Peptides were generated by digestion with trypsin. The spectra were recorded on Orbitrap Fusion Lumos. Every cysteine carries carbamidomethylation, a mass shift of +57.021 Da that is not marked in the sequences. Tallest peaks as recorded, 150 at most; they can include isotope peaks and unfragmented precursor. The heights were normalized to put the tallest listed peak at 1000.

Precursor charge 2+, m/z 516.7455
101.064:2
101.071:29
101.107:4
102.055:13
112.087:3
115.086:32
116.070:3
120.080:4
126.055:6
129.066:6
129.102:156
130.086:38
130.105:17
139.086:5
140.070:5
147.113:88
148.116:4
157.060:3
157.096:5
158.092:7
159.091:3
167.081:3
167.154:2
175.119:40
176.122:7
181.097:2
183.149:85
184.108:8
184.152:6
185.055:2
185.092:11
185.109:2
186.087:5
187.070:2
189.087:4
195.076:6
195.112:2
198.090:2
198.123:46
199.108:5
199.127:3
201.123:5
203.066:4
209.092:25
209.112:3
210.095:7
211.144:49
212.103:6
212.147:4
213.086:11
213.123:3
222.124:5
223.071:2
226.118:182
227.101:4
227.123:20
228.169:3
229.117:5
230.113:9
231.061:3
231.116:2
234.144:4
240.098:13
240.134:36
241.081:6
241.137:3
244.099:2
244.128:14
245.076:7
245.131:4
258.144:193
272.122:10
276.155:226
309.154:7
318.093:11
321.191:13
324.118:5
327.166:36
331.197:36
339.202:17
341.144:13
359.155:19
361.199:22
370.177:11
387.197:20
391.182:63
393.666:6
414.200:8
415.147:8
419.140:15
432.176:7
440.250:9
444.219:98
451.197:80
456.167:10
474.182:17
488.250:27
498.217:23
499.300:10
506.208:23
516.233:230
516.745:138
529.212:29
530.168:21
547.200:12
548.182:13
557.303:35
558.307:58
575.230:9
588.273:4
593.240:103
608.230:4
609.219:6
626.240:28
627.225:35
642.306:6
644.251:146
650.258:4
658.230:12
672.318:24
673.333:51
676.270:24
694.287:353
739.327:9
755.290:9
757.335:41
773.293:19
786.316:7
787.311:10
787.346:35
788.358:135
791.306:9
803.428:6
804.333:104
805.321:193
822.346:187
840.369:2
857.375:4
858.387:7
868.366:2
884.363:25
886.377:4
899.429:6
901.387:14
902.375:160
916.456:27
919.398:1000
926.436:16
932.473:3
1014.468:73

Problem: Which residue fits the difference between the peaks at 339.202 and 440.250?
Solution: Subtraction gives 101.048, which matches the residue mass of threonine (T) (101.048).

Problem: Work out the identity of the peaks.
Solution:
mz,ion
101.071,imm(Q)
101.107,imm(K)
102.055,imm(E)
129.102,y1-H2O
130.086,y1-NH3
130.105,y1-H2O isotope
147.113,y1
148.116,y1 isotope
183.149,a2
184.152,a2 isotope
185.055,SD-H2O internal
189.087,TS internal
198.123,PQ-CO internal
199.127,PQ-CO internal isotope
203.066,SD internal
211.144,b2
212.103,QT-H2O internal
212.147,b2 isotope
226.118,PQ internal
227.123,PQ internal isotope
230.113,QT internal
231.061,DD internal
231.116,QT internal isotope
245.076,DE internal
258.144,y2-H2O
276.155,y2
309.154,PQT-H2O internal
318.093,SDD internal
321.191,b3-H2O
327.166,PQT internal
339.202,b3
391.182,y3
414.200,PQTS internal
419.140,TSDD internal
440.250,b4
451.197,y8-H2O 2+
506.208,y4
516.745,parent 2+
575.230,y5-H2O
593.240,y5
642.306,b6
644.251,PQTSDD internal
676.270,y6-H2O
694.287,y6
739.327,b7-H2O
757.335,b7
804.333,y7-H2O
805.321,y7-NH3
822.346,y7
858.387,a8
868.366,b8-H2O
886.377,b8
901.387,y8-H2O
902.375,y8-NH3
919.398,y8

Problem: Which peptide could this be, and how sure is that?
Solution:
1. LPQTSDDEK (prob. 99%)
Probably mixed in: DKDDLGPDR, 2+, precursor 515.74. Ions: y1 175.119, b2 244.128, b3 359.155, y3 387.197, y4 444.219, b4 474.182, y5 557.303